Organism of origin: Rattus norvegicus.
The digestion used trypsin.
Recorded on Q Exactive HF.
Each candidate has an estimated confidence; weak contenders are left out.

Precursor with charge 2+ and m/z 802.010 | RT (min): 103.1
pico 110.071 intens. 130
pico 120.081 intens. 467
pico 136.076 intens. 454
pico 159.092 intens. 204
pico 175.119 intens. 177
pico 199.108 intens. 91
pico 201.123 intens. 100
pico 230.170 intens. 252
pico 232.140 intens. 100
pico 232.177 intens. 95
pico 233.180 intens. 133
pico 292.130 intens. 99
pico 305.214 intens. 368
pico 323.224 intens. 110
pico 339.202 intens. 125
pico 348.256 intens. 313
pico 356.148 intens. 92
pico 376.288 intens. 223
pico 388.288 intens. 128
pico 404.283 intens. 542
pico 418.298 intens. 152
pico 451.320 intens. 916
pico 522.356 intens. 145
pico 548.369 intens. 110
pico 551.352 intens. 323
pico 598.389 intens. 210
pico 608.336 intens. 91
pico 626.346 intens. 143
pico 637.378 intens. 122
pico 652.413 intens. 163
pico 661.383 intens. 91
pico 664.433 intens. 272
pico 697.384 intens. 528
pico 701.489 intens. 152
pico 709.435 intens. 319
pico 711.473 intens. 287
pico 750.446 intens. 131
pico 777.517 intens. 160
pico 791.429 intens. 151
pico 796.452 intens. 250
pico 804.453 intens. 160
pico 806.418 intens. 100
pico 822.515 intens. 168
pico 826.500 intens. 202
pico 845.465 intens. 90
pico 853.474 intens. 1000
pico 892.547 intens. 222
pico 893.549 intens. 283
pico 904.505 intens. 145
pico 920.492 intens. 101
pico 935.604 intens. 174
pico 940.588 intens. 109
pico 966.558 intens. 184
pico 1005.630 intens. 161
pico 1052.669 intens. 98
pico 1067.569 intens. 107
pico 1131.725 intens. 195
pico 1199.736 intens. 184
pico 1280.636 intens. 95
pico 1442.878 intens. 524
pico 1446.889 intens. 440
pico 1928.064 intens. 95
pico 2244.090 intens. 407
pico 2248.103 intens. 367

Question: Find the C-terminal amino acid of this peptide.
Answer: Lysine (K).

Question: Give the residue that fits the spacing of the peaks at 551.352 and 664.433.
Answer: The match is leucine or isoleucine (L/I): gap 113.081, residue mass 113.084.

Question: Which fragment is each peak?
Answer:
mz,ion
120.08,F immonium
305.21,tag ion
376.29,a1
404.28,b1
451.32,y1
551.35,b2
598.39,y2
664.43,b3
711.47,y3
777.52,b4
826.50,y4
892.55,b5
1005.63,b6
1052.67,y6
1199.74,y7

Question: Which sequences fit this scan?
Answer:
#1 (+304.21)-VFILDLFK(+304.21) (0.99)